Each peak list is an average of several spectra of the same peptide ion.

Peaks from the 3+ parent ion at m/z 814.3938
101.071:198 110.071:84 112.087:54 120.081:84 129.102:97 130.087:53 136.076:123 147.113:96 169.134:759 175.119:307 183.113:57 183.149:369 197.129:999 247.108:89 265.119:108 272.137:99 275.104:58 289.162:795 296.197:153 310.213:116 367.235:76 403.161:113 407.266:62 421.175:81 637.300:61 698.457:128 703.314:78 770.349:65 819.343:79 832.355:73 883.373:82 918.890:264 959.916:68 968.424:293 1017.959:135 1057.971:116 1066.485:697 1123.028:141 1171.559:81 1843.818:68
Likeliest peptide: VPLPVVAQTAPEQQEENNADNR with a sodium ion in place of a proton (+21.982 Da) (unlocalised) (99%)
Source protein: Ribonuclease E (rne, P21513)
Location: 768-789
Fragment ions:
101.071 198 immonium Q
110.071 84 ?
112.087 54 immonium R-NH3
120.081 84 ?
129.102 97 ?
130.087 53 ?
136.076 123 ?
147.113 96 ?
169.134 759 a2
175.119 307 y1
183.113 57 ?
183.149 369 ?
197.129 999 b2
247.108 89 ?
265.119 108 ?
272.137 99 y2-NH3
275.104 58 ?
289.162 795 y2
296.197 153 int(PVV)
310.213 116 b3
367.235 76 int(PVVA)
403.161 113 ?
407.266 62 b4
421.175 81 int(TAPE[+21.9819])
637.300 61 ?
698.457 128 ?
703.314 78 y6
770.349 65 ?
819.343 79 y14++
832.355 73 y7
883.373 82 y15++
918.890 264 y16++
959.916 68 y17-NH3++
968.424 293 y17++
1017.959 135 y18++
1057.971 116 y19-NH3++
1066.485 697 y19++
1123.028 141 y20++
1171.559 81 y21++
1843.818 68 ?

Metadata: Species sampled: Escherichia coli. Fragmentation: HCD.